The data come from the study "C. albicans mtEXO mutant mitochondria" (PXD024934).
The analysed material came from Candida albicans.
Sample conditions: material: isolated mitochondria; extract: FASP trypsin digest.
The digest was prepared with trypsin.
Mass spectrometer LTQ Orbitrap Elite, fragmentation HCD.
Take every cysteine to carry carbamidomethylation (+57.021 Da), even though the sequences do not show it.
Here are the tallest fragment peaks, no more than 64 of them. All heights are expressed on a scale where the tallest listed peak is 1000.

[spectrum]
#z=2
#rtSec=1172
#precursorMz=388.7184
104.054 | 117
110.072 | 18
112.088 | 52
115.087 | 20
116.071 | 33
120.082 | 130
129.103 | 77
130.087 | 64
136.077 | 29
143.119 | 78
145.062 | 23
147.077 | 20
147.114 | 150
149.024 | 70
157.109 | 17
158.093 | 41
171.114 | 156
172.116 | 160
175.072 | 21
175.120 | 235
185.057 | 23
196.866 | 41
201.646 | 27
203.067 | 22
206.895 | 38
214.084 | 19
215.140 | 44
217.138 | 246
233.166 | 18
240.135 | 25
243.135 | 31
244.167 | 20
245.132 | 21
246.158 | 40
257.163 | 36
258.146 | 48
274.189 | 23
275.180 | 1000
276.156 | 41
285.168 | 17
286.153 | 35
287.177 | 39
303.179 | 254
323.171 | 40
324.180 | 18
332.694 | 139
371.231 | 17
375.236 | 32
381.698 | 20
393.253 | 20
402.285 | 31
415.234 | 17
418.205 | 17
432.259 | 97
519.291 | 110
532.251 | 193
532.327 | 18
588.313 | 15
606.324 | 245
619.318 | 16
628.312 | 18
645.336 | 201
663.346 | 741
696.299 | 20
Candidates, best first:
1. IGSSGTVR | 99%
Formula: C31H57N11O12; Calculated mass: 775.4188 Da; Precursor mass error: +4.4 ppm; Share of listed intensity explained: 39%; Bonds covered: 7 of 7; Neutral mass: 775.422 Da
Peak identities: 112.088 = imm(R-NH3), 143.119 = a2, 157.109 = y1-H2O, 158.093 = y1-NH3, 171.114 = b2, 175.120 = y1, 240.135 = b3-H2O, 257.163 = y2-NH3, 258.146 = b3, 274.189 = y2, 323.171 = y7-H2O++, 375.236 = y3, 415.234 = y4-NH3, 432.259 = y4, 519.291 = y5, 588.313 = y6-H2O, 606.324 = y6, 645.336 = y7-H2O, 663.346 = y7